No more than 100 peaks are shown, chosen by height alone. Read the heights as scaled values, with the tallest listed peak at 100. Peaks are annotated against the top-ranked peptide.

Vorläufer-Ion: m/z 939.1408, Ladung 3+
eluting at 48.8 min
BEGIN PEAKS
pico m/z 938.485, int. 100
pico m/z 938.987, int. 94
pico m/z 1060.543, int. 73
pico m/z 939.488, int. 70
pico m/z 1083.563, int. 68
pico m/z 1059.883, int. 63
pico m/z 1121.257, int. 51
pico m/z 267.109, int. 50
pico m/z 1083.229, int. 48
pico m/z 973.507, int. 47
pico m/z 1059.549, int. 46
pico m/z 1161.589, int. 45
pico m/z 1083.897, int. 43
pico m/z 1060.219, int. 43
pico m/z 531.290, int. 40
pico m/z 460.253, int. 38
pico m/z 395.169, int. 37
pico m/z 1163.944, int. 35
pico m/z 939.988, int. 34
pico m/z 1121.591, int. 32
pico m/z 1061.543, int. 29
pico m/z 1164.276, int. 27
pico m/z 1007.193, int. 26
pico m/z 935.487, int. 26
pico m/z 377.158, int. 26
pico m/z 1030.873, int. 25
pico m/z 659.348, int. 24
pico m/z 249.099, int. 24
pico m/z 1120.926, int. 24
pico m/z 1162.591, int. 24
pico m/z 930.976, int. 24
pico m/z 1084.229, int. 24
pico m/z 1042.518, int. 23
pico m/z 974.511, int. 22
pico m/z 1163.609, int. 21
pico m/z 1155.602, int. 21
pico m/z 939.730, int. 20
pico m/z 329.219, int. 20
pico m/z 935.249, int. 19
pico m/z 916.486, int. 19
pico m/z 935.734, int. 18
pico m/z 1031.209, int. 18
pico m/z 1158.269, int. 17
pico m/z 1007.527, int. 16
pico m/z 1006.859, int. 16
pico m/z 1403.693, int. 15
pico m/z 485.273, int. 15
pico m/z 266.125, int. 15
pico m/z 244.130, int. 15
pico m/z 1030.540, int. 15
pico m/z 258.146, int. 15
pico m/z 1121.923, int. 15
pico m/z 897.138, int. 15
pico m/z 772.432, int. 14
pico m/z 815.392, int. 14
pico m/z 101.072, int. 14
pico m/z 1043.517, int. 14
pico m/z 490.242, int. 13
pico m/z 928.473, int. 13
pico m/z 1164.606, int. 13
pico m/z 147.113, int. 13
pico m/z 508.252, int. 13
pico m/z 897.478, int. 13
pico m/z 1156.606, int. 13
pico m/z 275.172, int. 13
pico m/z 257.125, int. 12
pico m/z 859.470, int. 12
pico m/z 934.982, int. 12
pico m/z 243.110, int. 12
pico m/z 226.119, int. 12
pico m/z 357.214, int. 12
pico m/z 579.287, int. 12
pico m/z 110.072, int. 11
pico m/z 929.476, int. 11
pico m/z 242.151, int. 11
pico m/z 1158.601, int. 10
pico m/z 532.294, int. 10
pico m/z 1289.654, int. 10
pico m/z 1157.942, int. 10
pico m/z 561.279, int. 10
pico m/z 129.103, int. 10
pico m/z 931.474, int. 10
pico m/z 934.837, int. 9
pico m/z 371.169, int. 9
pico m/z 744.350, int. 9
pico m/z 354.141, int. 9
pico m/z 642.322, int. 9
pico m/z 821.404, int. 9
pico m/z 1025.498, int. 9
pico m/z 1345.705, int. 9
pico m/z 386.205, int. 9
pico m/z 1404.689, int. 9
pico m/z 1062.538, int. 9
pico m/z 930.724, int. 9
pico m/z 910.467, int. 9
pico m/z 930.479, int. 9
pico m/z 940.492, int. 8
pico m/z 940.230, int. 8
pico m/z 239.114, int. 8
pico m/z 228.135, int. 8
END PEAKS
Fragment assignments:
m/z 147.113: y1 +K
m/z 275.172: y2 +Q
m/z 460.253: y4 +GQ
m/z 531.290: y5 +A
m/z 659.348: y6 +Q
m/z 772.432: y7 +L
m/z 859.470: y8 +S
m/z 916.486: y9 +G
m/z 973.507: y10 +G
m/z 1161.589: y12 +TS
m/z 1289.654: y13 +Q
m/z 1403.693: y14 +N
m/z 244.130: b3 +VSG
m/z 357.214: b4 +L
m/z 485.273: b5 +Q
m/z 744.350: b8 +GSD
m/z 815.392: b9 +A
m/z 928.473: b10 +L
m/z 1042.518: b11 +N
m/z 1155.602: b12 +I
m/z 129.103: y1-H2O
m/z 258.146: y2-NH3
m/z 386.205: y3-NH3
m/z 642.322: y6-NH3
m/z 821.404: y16-H2O++
m/z 226.119: b3-H2O
m/z 910.467: b10-H2O
m/z 1025.498: b11-NH3
m/z 329.219: a4
m/z 228.135: int LN
m/z 242.151: int LQ
m/z 243.110: int QN
m/z 257.125: int QQ
m/z 371.169: int QQN
m/z 101.072: imm. Q
m/z 532.294: y5 13C
m/z 929.476: b10 13C
m/z 930.479: b10 13C2
m/z 931.474: b10 13C3
m/z 974.511: y10 13C
m/z 1043.517: b11 13C
m/z 1156.606: b12 13C
m/z 1162.591: y12 13C
m/z 1404.689: y14 13C
Peptide call: VSGLQGSDALNIQQNQTSGGSLQAGQQK with an M+1 precursor, probability 0.90
PTMs: none
Molecular formula: C114H192N38O45
Calculated monoisotopic mass: 2813.3904 Da
Explained intensity: 31%
From protein: Transcription factor Sp1 (SP1, P08047)
Protein's organism: Homo sapiens

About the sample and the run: The sample was taken from Homo sapiens. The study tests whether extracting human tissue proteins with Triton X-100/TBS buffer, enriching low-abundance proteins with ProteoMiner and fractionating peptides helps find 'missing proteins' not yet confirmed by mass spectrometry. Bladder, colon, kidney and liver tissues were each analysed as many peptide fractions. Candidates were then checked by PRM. The sample: material: kidney tissue; method: LC-MS/MS, Q Exactive HF. Peptides were generated by digestion with trypsin. For these spectra the fragmentation method was HCD.